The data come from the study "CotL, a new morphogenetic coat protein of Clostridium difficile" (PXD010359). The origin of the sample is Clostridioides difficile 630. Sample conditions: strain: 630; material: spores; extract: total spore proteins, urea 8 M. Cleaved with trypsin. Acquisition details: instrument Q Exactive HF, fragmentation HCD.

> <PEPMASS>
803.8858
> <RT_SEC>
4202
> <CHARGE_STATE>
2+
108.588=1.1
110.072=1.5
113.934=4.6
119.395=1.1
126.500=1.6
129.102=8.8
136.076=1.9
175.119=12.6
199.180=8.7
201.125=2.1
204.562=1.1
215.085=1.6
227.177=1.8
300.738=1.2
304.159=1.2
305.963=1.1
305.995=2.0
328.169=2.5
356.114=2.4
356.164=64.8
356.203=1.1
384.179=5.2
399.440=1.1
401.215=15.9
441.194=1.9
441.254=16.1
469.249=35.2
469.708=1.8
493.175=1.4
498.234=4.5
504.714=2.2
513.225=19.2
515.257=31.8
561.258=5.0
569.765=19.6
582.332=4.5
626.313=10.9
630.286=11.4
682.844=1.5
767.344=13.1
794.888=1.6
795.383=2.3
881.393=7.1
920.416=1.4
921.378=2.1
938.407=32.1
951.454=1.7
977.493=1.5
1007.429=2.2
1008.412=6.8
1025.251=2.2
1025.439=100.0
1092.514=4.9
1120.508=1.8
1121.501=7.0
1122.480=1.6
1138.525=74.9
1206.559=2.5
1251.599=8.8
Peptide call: C[Pyro-carbamidomethyl]VLIISGNHDNPER
Probability: 75%
Other candidates: other (prob. 25%)
Peaks accounted for: 110.072 -> immonium H | 175.119 -> y1 | 199.180 -> int(LI-CO) | 201.125 -> int(IS) | 215.085 -> a2 | 227.177 -> int(LI) | 304.159 -> y2 | 328.169 -> a3 | 356.164 -> b3 | 401.215 -> y3 | 441.194 -> y7++ | 441.254 -> a4 | 469.249 -> b4 | 469.708 -> y8++ | 498.234 -> y4-NH3 | 504.714 -> y9-NH3++ | 513.225 -> y9++ | 515.257 -> y4 | 561.258 -> y10-NH3++ | 569.765 -> y10++ | 582.332 -> b5 | 626.313 -> y11++ | 630.286 -> y5 | 682.844 -> y12++ | 767.344 -> y6 | 794.888 -> parent-H2O++ | 795.383 -> parent-H2O++ 13C | 881.393 -> y7 | 921.378 -> y8-NH3 | 938.407 -> y8 | 977.493 -> b9 | 1007.429 -> y9-H2O | 1008.412 -> y9-NH3 | 1025.439 -> y9 | 1092.514 -> b10 | 1120.508 -> y10-H2O | 1121.501 -> y10-NH3 | 1138.525 -> y10 | 1206.559 -> b11 | 1251.599 -> y11